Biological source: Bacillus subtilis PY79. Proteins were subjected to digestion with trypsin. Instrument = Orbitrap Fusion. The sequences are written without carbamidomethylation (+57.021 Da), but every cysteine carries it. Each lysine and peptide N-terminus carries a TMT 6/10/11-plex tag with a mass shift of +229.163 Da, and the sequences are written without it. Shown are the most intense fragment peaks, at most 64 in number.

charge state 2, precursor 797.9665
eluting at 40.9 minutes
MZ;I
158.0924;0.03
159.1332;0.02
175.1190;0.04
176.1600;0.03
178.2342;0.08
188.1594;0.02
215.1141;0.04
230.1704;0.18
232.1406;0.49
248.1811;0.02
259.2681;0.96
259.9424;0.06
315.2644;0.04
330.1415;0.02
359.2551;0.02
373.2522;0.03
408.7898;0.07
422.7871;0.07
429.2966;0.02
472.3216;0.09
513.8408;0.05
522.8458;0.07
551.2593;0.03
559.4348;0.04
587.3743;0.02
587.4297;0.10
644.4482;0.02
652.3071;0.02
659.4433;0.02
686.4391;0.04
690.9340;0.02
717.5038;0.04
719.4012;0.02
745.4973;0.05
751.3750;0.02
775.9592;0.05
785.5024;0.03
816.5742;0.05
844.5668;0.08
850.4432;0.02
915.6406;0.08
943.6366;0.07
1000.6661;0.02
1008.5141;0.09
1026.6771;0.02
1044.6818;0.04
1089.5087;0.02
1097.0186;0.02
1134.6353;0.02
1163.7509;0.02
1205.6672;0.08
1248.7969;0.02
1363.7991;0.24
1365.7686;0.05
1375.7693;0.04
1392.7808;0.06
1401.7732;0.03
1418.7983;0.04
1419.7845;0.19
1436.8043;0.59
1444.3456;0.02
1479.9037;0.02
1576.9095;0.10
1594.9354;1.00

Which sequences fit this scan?
KGTVVTFGDGR (99%)

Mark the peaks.
175.1190 = y1 | 232.1406 = y2 | 551.2593 = y5 | 652.3071 = y6 | 751.3750 = y7 | 850.4432 = y8 | 1008.5141 = y10 | 587.4297 = b1 | 644.4482 = b2 | 745.4973 = b3 | 844.5668 = b4 | 943.6366 = b5 | 472.3216 = b5++ | 1044.6818 = b6 | 522.8458 = b6++ | 1363.7991 = b9 | 158.0924 = y1-NH3 | 215.1141 = y2-NH3 | 330.1415 = y3-NH3 | 1026.6771 = b6-H2O | 513.8408 = b6-H2O++ | 587.3743 = b7-H2O++ | 559.4348 = a1 | 717.5038 = a3 | 816.5742 = a4 | 915.6406 = a5 | 1594.9354 = precursor | 230.1704 = cleaved tag

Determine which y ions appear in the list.
y1, y2, y5, y6, y7, y8 and y10.